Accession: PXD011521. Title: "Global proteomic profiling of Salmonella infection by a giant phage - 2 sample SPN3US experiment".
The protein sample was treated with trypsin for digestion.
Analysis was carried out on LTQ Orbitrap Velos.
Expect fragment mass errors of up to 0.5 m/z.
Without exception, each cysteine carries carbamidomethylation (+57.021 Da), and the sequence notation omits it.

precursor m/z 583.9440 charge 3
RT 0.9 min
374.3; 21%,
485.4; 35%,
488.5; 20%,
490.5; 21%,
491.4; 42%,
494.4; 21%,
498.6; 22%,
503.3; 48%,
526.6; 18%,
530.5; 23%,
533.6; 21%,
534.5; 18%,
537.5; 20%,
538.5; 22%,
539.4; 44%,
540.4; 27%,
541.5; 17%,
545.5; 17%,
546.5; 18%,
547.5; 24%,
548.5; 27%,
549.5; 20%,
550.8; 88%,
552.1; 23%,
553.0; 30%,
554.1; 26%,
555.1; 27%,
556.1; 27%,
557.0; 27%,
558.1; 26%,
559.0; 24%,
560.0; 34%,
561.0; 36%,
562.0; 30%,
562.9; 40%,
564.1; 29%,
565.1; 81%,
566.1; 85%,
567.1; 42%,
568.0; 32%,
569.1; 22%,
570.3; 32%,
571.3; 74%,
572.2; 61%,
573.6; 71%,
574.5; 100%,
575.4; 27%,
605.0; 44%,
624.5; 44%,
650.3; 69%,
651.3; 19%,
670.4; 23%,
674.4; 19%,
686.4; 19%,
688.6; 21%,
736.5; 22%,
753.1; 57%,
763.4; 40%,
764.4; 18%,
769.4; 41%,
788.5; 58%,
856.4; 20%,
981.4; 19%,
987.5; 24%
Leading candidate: RPETDAVSMLM(ox)EQAR
P(correct): 0.99
Mods: oxidation on M11
Share of listed intensity explained: 30%
Cleavages seen: 9 of 14
Precursor neutral mass: 1748.810 Da
Interpreted peaks: 374.3 = y3; 503.3 = y4; 650.3 = y5; 763.4 = y6; 981.4 = y8; 491.4 = y8++; 670.4 = b6; 769.4 = b7; 856.4 = b8; 987.5 = b9; 494.4 = b9++; 550.8 = b10++; 624.5 = b11++; 753.1 = b13++; 788.5 = b14++; 651.3 = y5 M+1; 764.4 = y6 M+1